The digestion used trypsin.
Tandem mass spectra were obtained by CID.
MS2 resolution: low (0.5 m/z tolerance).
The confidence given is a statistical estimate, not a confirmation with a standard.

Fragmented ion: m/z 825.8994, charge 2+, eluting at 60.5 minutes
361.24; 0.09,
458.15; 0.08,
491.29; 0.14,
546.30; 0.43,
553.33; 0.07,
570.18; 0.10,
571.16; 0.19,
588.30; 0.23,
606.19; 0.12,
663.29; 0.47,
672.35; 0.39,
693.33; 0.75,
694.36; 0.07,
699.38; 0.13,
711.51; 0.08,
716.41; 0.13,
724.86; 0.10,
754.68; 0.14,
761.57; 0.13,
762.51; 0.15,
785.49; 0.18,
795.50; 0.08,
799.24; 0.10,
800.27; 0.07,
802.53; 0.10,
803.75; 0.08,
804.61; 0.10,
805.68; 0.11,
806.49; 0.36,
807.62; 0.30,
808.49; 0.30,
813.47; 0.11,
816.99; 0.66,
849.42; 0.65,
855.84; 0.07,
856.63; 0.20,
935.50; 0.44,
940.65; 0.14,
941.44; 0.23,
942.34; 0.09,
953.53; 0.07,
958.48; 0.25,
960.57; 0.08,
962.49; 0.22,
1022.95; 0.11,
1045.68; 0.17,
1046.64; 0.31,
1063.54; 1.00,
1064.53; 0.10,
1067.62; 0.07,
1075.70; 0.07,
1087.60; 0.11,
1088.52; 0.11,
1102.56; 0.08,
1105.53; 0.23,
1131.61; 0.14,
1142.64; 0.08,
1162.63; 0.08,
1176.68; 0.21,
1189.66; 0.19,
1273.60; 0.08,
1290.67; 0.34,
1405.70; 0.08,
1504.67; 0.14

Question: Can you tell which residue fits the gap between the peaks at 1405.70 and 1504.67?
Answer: The gap is 98.97, which matches valine (V), residue mass 99.07.

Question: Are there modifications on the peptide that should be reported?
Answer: No.

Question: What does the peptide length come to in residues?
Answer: It has 15 residues.

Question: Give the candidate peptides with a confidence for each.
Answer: SDSANIQEIFGQDVK, confident

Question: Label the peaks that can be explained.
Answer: [(546.30, "y5"), (693.33, "y6"), (806.49, "y7"), (935.50, "y8"), (1063.54, "y9"), (1176.68, "y10"), (1290.67, "y11"), (724.86, "y13²⁺"), (588.30, "b6"), (716.41, "b7"), (958.48, "b9"), (1105.53, "b10"), (1162.63, "b11"), (1405.70, "b13"), (1504.67, "b14"), (672.35, "y12-H2O²⁺"), (458.15, "b5-NH3"), (570.18, "b6-H2O"), (571.16, "b6-NH3"), (699.38, "b7-NH3"), (941.44, "b9-NH3"), (1087.60, "b10-H2O"), (1273.60, "b12-NH3"), (361.24, "y3 or b4"), (816.99, "prec-H2O²⁺"), (694.36, "y6 iso1"), (942.34, "b9-NH3 iso1"), (1064.53, "y9 iso1")]

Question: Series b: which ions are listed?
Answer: b6, b7, b9, b10, b11, b13 and b14.

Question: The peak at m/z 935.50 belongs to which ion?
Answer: m/z 935.50, ion y8, the last 8 residues (EIFGQDVK), charge 1+.